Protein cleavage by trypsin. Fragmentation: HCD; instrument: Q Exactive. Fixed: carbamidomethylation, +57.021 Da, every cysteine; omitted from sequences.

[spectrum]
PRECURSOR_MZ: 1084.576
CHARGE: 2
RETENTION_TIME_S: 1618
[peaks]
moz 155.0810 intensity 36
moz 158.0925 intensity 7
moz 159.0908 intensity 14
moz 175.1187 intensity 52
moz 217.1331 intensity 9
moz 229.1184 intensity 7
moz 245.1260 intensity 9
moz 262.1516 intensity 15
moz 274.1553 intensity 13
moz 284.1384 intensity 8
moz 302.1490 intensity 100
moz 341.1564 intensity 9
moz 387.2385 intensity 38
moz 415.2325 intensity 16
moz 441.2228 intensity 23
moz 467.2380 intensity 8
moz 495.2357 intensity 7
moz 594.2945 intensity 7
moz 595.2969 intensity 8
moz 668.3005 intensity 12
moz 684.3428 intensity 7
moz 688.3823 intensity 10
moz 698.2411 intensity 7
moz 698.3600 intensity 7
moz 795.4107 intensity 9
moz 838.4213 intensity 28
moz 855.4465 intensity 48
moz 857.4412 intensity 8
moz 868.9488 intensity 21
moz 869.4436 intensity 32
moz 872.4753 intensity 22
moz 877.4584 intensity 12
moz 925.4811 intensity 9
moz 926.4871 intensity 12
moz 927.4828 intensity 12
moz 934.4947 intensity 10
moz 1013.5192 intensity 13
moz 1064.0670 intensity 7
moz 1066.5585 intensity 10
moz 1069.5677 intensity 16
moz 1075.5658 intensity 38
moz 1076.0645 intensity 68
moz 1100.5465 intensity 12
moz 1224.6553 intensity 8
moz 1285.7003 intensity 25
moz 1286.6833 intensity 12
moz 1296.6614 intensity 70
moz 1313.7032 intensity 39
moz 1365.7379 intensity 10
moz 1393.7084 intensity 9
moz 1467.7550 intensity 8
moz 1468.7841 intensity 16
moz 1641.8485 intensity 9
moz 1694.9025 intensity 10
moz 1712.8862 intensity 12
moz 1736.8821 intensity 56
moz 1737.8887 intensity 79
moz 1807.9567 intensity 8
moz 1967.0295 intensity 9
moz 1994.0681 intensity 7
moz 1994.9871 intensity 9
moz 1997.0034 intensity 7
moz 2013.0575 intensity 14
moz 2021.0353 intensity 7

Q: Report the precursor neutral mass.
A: 2167.137 Da, calculated as (m/z − 1.00728) × 2.

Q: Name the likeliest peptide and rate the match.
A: GPFLPGFRPVSSAPGPGWVSR (prob. 99%)

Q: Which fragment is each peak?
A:
  155.0810 b2
  158.0925 y1-NH3
  159.0908 imm W
  175.1187 y1
  245.1260 y2-NH3
  262.1516 y2
  274.1553 a3
  284.1384 b3-H2O
  302.1490 b3
  387.2385 a4
  415.2325 b4
  495.2357 internal PGPGW
  684.3428 y6-NH3
  698.3600 b7-H2O
  838.4213 y8-NH3
  855.4465 y8
  868.9488 y17-NH3^2
  869.4436 y17-NH3^2 13C
  872.4753 b8
  877.4584 y17^2
  925.4811 y18-NH3^2
  926.4871 y9
  927.4828 y9 13C
  1013.5192 y10
  1075.5658 precursor-H2O^2
  1076.0645 precursor-NH3^2
  1100.5465 y11
  1224.6553 b12-H2O
  1285.7003 a13
  1296.6614 y13
  1313.7032 b13
  1393.7084 b14-NH3
  1467.7550 b15
  1736.8821 y17-NH3
  1737.8887 y17-NH3 13C
  1807.9567 b18
  1997.0034 y19-NH3